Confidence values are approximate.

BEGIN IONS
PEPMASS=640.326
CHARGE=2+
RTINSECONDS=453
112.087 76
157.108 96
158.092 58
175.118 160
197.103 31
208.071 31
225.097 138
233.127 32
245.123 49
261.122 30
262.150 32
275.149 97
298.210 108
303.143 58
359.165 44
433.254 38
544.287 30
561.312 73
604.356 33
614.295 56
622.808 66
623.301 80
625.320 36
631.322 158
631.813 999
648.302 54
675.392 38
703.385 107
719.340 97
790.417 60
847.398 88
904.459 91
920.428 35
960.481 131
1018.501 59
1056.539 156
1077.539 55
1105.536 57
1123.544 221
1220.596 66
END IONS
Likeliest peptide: RYLQAASNNSR
Est. probability: 99%
Could also be: none in contention
Mods: none
Calculated mass: 1278.6429 Da
Explained intensity: 75%
Bond coverage: 10 of 10
Protein match: Zinc finger protein 148 (ZNF148, Q9UQR1)
Residues: 475-485
Species: Homo sapiens
Neutral mass: 1278.637 Da
Order not fixed by the main ion series: none
Fragment matches:
- 175.12: y1
- 262.15: y2
- 648.30: y6
- 719.34: y7
- 847.40: y8
- 960.48: y9
- 1123.54: y10
- 433.25: b3
- 561.31: b4
- 703.39: b6
- 790.42: b7
- 904.46: b8
- 1018.50: b9
- 1105.54: b10
- 157.11: y1-H2O
- 158.09: y1-NH3
- 245.12: y2-NH3
- 359.17: y3-NH3
- 303.14: b2-NH3
- 544.29: b4-NH3
- 675.39: a6
- 1077.54: a10
- 631.32: precursor-H2O++
- 631.81: precursor-NH3++
- 112.09: immonium R-NH3

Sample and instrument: Sampled organism(s): Homo sapiens. Experimental condition: strain: HEK293; material: cells; extract: total proteome; method: SILAC labelling; fraction: 11. The digest was prepared with trypsin. The experiment used HCD for fragmentation.